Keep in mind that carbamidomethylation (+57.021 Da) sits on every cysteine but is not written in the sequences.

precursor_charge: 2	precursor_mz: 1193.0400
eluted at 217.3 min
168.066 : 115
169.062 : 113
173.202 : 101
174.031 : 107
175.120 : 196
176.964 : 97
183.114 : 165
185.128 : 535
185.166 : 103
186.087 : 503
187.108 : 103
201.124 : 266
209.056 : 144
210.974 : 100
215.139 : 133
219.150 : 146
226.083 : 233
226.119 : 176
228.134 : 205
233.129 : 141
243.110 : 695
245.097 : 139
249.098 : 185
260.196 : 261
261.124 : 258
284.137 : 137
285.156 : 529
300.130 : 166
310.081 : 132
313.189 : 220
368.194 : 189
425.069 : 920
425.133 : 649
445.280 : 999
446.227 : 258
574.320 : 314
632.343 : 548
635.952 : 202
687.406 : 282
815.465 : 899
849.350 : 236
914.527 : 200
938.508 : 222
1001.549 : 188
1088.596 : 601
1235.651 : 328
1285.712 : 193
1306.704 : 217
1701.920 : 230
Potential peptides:
#1 NQGQCGSCWAFSSVGALEGQLK at M+1, high, 85%
Modifications: only the fixed ones
Formula: C100H154N30O34S2
Matched intensity: 40%
Bond coverage: 12 of 21
Protein: Cathepsin K (CTSK, P43235)
Position in protein: 132-153
Protein's organism: Homo sapiens
Observed mass: 2384.065 Da (M+1 peak)
Stretches of unproven order: N1-Q2, Q4-W9, G15-A16, G19-Q20, L21-K22
Peak identities: 260.196 y2, 445.280 y4, 574.320 y5, 687.406 y6, 815.465 y8, 914.527 y9, 1001.549 y10, 1088.596 y11, 1235.651 y12, 1306.704 y13, 243.110 b2, 300.130 b3, 226.083 b2-NH3, 228.134 internal VGA

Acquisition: Species: Homo sapiens. The sample: material: eutopic endometrial stromal cells; clinical group: control (no endometriosis); method: SILAC spike-in standard, Q Exactive LC-MS/MS. The enzyme used for digestion was trypsin. These are HCD spectra.